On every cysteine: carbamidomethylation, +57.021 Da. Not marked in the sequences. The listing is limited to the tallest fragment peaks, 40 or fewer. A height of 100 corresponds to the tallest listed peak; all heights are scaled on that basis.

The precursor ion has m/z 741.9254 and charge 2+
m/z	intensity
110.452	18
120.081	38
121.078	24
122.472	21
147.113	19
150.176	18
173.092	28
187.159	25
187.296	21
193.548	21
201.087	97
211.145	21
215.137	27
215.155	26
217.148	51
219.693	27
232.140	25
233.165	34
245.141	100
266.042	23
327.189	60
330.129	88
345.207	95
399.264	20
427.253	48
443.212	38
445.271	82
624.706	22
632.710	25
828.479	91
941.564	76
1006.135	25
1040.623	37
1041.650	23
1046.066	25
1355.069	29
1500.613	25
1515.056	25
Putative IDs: {"AEEIVLPEQTIIK": "very strong"}
Modifications: none; Theoretical neutral mass: 1481.8341 Da; Precursor error: +1.4 ppm; Cleavages seen: 6 of 12; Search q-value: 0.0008; Taxon: Physcomitrium patens
Peak annotations:
- y1, 147.11
- y7, 828.48
- y8, 941.56
- y9, 1040.62
- b2, 201.09
- b3, 330.13
- b4, 443.21
- a2, 173.09

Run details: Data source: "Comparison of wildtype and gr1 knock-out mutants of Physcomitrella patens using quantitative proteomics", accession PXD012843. The material is from Physcomitrium patens. The proteins underwent trypsin digestion. Precursors were fragmented using HCD; instrument: Q Exactive.